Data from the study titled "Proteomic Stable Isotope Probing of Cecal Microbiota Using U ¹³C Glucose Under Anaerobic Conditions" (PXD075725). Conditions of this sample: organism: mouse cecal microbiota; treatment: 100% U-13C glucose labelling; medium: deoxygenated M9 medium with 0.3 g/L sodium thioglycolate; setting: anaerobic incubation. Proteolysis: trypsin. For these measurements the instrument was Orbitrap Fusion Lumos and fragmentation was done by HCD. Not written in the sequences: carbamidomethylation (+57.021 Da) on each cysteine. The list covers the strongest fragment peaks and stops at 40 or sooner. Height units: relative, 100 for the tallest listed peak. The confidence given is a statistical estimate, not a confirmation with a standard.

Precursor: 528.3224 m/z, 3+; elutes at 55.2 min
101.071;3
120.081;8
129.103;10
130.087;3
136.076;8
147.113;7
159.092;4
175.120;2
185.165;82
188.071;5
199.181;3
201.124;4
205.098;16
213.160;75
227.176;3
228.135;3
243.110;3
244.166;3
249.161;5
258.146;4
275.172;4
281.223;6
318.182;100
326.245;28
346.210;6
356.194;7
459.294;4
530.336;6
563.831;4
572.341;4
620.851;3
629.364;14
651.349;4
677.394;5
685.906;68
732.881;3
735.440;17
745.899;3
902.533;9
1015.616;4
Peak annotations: y1 +K = 147.11, y2 +Q = 275.17, y3 +A = 346.21, y4 +L = 459.29, y8 = 902.53, y9 +L = 1015.62, y10^2 +Q = 572.34, y11^2 +N = 629.36, y12^2 +L = 685.91, y13^2 +V = 735.44, b2 +LV = 213.16, b3 +L = 326.25, y1-H2O = 129.10, y1-NH3 = 130.09, y2-NH3 = 258.15, y10-NH3^2 = 563.83, y11-NH3^2 = 620.85, y12-NH3^2 = 677.39, a2 = 185.17, internal IL-CO = 199.18, internal LS = 201.12, internal IL = 227.18, internal LN = 228.14, internal NQ = 243.11, internal LNQ = 356.19, imm Q = 101.07
Ranking: {"LVLNQLSKDILAQK": "99%"}
PTMs: none
Chemical formula: C71H127N19O21
Monoisotopic mass: 1581.9454 Da
Explained intensity: 68%
Cleavages seen: 10 of 13
Neutral mass: 1581.945 Da